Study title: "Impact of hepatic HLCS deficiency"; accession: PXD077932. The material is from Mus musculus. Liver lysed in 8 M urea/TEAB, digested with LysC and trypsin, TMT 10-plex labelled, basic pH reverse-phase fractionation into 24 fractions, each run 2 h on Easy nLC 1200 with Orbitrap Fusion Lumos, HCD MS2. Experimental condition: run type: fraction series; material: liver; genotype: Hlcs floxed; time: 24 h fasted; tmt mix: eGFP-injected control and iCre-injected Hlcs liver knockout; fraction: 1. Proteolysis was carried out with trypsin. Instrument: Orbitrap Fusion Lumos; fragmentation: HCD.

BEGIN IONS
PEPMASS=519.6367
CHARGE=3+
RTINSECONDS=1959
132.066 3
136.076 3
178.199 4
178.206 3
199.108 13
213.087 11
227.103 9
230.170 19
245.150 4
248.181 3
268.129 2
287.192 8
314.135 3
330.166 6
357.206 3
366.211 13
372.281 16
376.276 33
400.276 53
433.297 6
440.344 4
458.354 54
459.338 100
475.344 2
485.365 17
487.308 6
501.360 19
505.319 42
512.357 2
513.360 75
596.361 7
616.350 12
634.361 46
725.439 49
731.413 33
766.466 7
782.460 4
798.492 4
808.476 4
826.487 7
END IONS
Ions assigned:
- y(1) +K(+229.16), 376.276
- y(2) +E, 505.319
- y(3) +E, 634.361
- y(4) +P, 731.413
- y(4)++, 366.211
- b(1) +(+229.16)-G, 287.192
- b(2) +L, 400.276
- b(3) +I, 513.360
- b(5) +PD, 725.439
- b(6) +T, 826.487
- y(2)-H2O, 487.308
- y(3)-H2O, 616.350
- y(4)-H2O++, 357.206
- b(6)-H2O, 808.476
- a(2), 372.281
- a(3), 485.365
- a(6), 798.492
- int TP, 199.108
- int PD, 213.087
- int PE, 227.103
- int PDT, 314.135
- cleaved tag, 230.170
Best match: (+229.16)-GLIPDTPEEK(+229.16)
Estimated confidence: near certain
Calculated mass: 1555.8863 Da
Error: +1.3 ppm
Explained intensity: 67%
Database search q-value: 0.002
Source protein: Serine racemase (Srr, Q9QZX7)
Protein positions: 66-75
Organism: Mus musculus